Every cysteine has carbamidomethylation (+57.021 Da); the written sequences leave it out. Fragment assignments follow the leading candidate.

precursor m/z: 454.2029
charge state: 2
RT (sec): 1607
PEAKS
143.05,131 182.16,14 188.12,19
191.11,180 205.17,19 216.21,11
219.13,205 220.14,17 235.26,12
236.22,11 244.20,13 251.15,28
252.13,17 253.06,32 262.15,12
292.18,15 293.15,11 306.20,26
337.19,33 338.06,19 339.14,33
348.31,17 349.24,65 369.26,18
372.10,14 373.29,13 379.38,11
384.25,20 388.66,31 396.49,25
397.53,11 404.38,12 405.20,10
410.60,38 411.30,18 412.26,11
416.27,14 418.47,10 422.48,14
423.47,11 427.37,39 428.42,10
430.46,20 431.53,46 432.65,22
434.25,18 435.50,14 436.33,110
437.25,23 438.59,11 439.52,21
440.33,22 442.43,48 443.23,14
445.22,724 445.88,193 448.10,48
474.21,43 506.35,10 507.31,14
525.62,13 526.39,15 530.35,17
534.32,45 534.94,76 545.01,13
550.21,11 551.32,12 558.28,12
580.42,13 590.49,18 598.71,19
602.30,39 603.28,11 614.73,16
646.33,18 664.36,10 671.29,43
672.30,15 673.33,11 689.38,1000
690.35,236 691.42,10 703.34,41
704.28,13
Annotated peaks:
  474.21 y4
  602.30 y5 +K
  689.38 y6 +S
  219.13 b2 +SM
  306.20 b3 +S
  703.34 b7
  671.29 y6-H2O
  191.11 a2
  445.22 p-H2O²⁺
  603.28 y5+i
  672.30 y6-H2O+i
  690.35 y6+i
  704.28 b7+i
Putative IDs: {"SMSKPDGW": 0.99}
Mods: none
Elemental formula: C39H58N10O13S
Calculated mass: 906.3906 Da
Mass error: +0.8 ppm
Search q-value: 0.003
From protein: Betaine--homocysteine S-methyltransferase 1 (BHMT, Q93088)
Position in protein: 366-373
Species: Homo sapiens
Precursor neutral mass: 906.391 Da
Cleavage: one end was not made by the enzyme
Order not shown by the fragments: S1-M2, P5-G7

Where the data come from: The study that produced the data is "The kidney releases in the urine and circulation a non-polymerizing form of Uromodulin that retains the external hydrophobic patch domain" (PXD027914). The analysed material came from Homo sapiens. Recorded for this sample: method: Orbitrap Fusion Lumos, chymotrypsin digest, CID. Digestion of the proteins employed chymotrypsin. Fragmentation | CID. Expect fragment mass errors of up to 0.5 m/z.